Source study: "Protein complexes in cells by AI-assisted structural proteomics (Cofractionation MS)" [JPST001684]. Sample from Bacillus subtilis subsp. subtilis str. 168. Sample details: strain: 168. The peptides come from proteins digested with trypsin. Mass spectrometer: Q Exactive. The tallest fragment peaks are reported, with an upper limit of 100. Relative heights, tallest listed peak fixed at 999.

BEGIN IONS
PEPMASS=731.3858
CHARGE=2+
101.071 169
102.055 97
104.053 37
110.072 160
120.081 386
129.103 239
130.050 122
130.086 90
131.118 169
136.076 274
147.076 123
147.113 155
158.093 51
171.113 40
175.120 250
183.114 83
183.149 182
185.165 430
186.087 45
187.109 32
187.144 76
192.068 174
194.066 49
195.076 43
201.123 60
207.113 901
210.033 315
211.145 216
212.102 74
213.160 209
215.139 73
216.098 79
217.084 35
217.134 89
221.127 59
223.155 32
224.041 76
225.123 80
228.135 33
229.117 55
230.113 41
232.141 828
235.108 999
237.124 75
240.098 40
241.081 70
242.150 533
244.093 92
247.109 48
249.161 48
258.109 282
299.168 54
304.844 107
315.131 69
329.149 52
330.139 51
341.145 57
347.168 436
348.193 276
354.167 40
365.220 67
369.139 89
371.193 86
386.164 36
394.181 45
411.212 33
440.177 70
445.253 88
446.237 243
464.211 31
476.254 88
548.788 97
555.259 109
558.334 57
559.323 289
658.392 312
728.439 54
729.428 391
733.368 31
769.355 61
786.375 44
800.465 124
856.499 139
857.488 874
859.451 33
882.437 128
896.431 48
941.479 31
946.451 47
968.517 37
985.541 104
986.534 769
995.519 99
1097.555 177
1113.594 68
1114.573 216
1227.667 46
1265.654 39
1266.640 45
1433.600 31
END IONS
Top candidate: SFLQEGAAVIVN(deam)GR
ID confidence: confident
Molecular formula: C64H104N18O21 | Calculated monoisotopic mass: 1460.7623 Da | Precursor error: -3.6 ppm | Intensity explained: 63% | Cleavages seen: 12 of 13 | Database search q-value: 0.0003 | From protein: Uncharacterized oxidoreductase YvrD (yvrD, O34782) | Species: Bacillus subtilis
Labelled peaks: 101.071 (immonium Q), 102.055 (immonium E), 120.081 (immonium F), 158.093 (y1-17), 171.113 (int. AV), 175.120 (y1), 185.165 (int. VI-28), 207.113 (a2), 213.160 (int. VI), 230.113 (int. QE-28), 232.141 (y2), 235.108 (b2), 240.098 (int. QE-18), 242.150 (int. LQ), 258.109 (int. QE), 315.131 (int. QEG), 329.149 (int. EGAA), 330.139 (y3-17), 347.168 (y3), 348.193 (b3), 365.220 (y7(2+)), 371.193 (int. LQE), 446.237 (y4), 476.254 (b4), 548.788 (y11-18(2+)), 559.323 (y5), 658.392 (y6), 729.428 (y7), 786.375 (b8-18), 800.465 (y8), 857.488 (y9), 968.517 (y10-18), 986.534 (y10), 1097.555 (y11-17), 1227.667 (y12)